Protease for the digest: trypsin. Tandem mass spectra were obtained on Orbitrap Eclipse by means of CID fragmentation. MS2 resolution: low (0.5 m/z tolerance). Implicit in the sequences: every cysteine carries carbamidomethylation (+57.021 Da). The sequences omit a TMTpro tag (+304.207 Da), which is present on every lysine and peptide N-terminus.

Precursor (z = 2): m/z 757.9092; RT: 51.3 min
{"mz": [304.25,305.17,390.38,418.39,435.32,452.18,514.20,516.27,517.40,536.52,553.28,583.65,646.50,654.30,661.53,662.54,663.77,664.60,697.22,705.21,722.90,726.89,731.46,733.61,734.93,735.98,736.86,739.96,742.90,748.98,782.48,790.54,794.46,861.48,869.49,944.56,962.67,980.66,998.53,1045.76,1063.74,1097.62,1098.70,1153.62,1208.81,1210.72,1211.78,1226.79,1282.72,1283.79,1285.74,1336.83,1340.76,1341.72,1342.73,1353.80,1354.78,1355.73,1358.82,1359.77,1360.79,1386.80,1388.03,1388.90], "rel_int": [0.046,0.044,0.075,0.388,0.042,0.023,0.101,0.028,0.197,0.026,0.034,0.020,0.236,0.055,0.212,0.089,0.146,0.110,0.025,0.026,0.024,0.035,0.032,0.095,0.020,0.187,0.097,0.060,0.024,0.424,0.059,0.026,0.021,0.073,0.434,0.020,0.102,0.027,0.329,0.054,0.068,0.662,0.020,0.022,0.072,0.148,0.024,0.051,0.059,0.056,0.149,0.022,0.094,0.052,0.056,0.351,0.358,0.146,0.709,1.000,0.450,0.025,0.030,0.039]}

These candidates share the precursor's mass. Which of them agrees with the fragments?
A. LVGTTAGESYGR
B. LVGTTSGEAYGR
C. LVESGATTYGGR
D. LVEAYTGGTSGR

C, sequence LVESGATTYGGR.

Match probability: 99%
Identified fragments:
m/z 452.18: y(4)
m/z 553.28: y(5)
m/z 782.48: y(8)
m/z 869.49: y(9)
m/z 998.53: y(10)
m/z 1097.62: y(11)
m/z 418.39: b(1)
m/z 517.40: b(2)
m/z 646.50: b(3)
m/z 733.61: b(4)
m/z 790.54: b(5)
m/z 861.48: b(6)
m/z 962.67: b(7)
m/z 1063.74: b(8)
m/z 1226.79: b(9)
m/z 1283.79: b(10)
m/z 1340.76: b(11)
m/z 980.66: y(10)-H2O
m/z 944.56: b(7)-H2O
m/z 1045.76: b(8)-H2O
m/z 1208.81: b(9)-H2O
m/z 390.38: a(1)
m/z 748.98: precursor-H2O 2+
m/z 1098.70: y(11) iso1
m/z 1341.72: b(11) iso1